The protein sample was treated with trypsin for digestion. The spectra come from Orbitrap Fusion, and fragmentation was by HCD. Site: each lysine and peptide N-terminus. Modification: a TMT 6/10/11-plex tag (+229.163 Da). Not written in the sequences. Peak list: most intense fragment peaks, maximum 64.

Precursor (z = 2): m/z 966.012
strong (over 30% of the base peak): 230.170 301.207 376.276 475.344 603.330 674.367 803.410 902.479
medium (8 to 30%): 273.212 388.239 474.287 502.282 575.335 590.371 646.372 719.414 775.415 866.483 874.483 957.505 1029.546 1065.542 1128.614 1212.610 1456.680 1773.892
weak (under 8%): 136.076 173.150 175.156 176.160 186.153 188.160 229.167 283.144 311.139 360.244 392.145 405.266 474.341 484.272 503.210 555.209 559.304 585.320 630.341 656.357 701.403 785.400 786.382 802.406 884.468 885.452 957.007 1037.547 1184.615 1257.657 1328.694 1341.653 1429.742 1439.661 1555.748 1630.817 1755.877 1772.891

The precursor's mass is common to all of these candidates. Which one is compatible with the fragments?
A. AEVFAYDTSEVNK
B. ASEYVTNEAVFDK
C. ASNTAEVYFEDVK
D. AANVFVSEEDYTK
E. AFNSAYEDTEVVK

C, namely ASNTAEVYFEDVK. Matching the b and y ions to the spectrum gives 5 for A, 5 for B, 23 for C, 5 for D and 6 for E.

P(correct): 0.99
Assignments:
136.08 immonium Y
230.17 whole tag
273.21 a1
283.14 internal YF-CO
301.21 b1
311.14 internal YF
360.24 a2
376.28 y1
388.24 b2
392.15 internal FED
474.29 a3
475.34 y2
484.27 b3-H2O
502.28 b3
555.21 internal YFED
575.34 a4
585.32 b4-H2O
590.37 y3
603.33 b4
646.37 a5
656.36 b5-H2O
674.37 b5
701.40 y4-H2O
719.41 y4
775.42 a6
785.40 b6-H2O
786.38 b6-NH3
803.41 b6
866.48 y5
874.48 a7
884.47 b7-H2O
885.45 b7-NH3
902.48 b7
957.01 prec-H2O++
957.51 prec-NH3++
1029.55 y6
1037.55 a8
1065.54 b8
1128.61 y7
1184.62 a9
1212.61 b9
1257.66 y8
1328.69 y9
1341.65 b10
1429.74 y10
1439.66 b11-NH3
1456.68 b11
1555.75 b12
1630.82 y12